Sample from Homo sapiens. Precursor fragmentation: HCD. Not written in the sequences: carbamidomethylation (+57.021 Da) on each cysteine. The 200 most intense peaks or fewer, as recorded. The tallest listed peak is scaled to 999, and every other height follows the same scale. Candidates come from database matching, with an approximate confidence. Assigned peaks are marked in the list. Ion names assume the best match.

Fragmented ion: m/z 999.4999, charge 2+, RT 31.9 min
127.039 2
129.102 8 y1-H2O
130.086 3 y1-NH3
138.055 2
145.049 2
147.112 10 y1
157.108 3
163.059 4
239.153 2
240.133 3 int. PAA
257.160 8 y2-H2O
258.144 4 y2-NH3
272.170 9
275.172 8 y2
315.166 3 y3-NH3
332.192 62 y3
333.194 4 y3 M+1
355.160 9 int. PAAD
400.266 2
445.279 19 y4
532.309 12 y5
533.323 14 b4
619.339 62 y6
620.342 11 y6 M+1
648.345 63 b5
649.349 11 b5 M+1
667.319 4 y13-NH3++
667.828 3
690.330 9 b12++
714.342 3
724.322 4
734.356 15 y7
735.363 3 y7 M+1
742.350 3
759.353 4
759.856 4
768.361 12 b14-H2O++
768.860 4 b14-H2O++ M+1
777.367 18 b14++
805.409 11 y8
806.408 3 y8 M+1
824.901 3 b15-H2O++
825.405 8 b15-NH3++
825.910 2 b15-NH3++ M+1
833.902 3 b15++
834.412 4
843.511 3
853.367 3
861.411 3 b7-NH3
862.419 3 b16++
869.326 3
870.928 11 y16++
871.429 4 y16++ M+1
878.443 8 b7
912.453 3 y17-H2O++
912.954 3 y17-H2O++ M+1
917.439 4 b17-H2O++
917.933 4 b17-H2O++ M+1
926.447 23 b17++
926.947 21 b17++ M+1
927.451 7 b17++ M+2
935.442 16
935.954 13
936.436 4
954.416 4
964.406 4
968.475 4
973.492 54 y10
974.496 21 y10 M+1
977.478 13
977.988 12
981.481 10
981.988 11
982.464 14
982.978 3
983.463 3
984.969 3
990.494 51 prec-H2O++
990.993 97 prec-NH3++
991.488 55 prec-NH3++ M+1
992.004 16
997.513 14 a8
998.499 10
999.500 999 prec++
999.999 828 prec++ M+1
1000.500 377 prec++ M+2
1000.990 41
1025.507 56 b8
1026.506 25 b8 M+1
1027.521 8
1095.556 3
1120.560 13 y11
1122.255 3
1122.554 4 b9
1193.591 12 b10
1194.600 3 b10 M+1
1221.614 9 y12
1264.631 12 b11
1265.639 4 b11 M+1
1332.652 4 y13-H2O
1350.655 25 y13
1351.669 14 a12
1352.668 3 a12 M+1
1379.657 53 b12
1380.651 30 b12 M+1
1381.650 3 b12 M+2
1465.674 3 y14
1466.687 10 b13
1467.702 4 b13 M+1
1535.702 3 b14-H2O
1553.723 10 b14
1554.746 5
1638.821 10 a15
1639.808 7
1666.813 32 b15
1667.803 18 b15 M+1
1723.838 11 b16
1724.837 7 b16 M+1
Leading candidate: RTFKDETFPAADSSIGQK, 0.99
Mods: none
Precursor mass error: -0.1 ppm
Protein match: Calpain-13 (CAPN13, Q6MZZ7)
Residues: 33-50
Protein's organism: Homo sapiens
Neutral mass: 1996.985 Da
Order taken from the database: R1-T2, F3-K4